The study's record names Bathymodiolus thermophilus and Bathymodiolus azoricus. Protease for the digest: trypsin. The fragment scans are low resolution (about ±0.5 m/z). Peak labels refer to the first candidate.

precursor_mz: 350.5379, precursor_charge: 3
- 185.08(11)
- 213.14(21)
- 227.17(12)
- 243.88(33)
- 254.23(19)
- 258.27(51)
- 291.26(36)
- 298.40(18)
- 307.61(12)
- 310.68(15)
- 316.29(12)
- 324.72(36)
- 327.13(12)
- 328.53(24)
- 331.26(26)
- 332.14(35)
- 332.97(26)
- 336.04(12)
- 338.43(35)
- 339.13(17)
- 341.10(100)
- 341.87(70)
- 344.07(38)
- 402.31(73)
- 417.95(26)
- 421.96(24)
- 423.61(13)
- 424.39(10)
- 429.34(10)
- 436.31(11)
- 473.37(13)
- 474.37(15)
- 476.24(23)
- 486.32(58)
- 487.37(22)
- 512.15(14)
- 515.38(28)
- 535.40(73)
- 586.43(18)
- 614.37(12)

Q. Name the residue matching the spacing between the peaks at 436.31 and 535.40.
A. The gap comes to 99.09. The residue that fits is valine (V), residue mass 99.07.

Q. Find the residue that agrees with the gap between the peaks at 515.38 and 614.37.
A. The gap equals 98.99 and corresponds to valine (V), which has a residue mass of 99.07.

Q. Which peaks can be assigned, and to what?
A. y3+ = 331.26 | y4+ = 402.31 | y5+ = 515.38 | y5++ = 258.27 | y6+ = 614.37 | b4+ = 436.31 | b5+ = 535.40 | b6++ = 324.72 | y2-NH3+ = 227.17

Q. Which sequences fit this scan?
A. KYGSVIASPK
Est. probability: 0.95

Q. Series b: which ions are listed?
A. b4, b5 and b6.

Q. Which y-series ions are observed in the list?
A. y3, y4, y5 and y6.

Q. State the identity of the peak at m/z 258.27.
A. m/z 258.27 is labelled y5++, which refers to the last 5 residues (IASPK), charge 2+.